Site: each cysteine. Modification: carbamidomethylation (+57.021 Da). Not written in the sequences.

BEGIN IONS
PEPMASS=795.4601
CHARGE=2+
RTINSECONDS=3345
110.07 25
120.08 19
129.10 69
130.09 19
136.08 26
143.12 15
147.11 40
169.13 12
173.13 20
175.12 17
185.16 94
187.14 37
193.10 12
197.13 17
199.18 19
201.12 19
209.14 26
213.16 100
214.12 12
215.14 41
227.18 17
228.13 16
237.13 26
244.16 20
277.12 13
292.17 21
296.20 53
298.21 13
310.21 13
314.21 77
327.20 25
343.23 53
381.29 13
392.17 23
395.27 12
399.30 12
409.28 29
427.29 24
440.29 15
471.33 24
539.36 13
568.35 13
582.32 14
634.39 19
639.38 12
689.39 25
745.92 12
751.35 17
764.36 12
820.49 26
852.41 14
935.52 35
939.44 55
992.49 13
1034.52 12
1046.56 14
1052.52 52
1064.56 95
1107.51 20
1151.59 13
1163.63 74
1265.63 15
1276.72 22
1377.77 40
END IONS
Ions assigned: [(129.10, "y_1-H2O"), (130.09, "y_1-NH3"), (136.08, "imm. Y"), (147.11, "y_1"), (169.13, "int PV-CO"), (185.16, "a_2"), (187.14, "int LT-CO"), (197.13, "int PV"), (213.16, "b_2"), (215.14, "int LT"), (292.17, "int YK"), (296.20, "b_3-H2O"), (314.21, "b_3"), (343.23, "y_3"), (399.30, "a_4"), (409.28, "b_4-H2O"), (427.29, "b_4"), (471.33, "y_4"), (582.32, "y_10 2+"), (634.39, "y_5"), (689.39, "y_12 2+"), (745.92, "y_13 2+"), (820.49, "y_7"), (935.52, "y_8"), (1046.56, "y_9-H2O"), (1064.56, "y_9"), (1163.63, "y_10"), (1276.72, "y_11"), (1377.77, "y_12")]
Peptide call: VLTLVEDSVYKPVK, probability 99%
Mods: none; Molecular formula: C74H124N16O22; Monoisotopic mass: 1588.9076 Da; Precursor mass error: -1.2 ppm; Backbone bonds with an ion: 11 of 13; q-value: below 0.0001; Organism: Nasonia vitripennis; Neutral mass: 1588.906 Da; Order taken from the database: S8-V9, P12-V13

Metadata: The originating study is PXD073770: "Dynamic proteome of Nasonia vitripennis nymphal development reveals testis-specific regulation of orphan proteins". The sample derives from Nasonia vitripennis. Proteins were cut into peptides with trypsin. Data were collected on Q Exactive HF.